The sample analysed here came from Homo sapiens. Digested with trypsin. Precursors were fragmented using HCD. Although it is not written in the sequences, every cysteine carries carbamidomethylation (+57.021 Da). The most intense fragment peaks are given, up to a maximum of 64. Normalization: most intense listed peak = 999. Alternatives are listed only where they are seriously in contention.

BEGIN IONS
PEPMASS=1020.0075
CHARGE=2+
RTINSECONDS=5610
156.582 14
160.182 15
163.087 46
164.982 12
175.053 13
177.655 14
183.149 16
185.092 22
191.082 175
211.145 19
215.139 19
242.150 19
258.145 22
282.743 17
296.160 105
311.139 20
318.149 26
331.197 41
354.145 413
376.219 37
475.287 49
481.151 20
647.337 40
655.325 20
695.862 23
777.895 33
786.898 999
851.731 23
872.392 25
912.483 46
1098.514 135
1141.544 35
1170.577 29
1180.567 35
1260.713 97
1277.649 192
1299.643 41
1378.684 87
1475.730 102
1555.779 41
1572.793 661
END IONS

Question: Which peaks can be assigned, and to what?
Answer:
376.219	y(3) +TQK
475.287	y(4) +V
647.337	y(6) +GD
1378.684	y(13)
1475.730	y(14) +P
1572.793	y(15) +P
786.898	y(15)²⁺
191.082	b(1) +[Carbamyl]-F
354.145	b(2) +Y
258.145	y(2)-NH3
777.895	y(15)-H2O²⁺
163.087	a(1)
183.149	internal-LP-CO
211.145	internal-LP
296.160	internal-PPT

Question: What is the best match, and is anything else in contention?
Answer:
* [Carbamyl]-FYLPPTPGSEFIGDVTQK [confident]

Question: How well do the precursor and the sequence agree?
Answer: From the calculated m/z, 1020.0097, an error of -2.1 ppm follows.

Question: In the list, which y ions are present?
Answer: y3, y4, y6, y13, y14 and y15.

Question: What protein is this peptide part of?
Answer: YEATS domain-containing protein 2 (YEATS2, Q9ULM3), residues 1320 to 1337.

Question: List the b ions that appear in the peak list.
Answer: b1 and b2.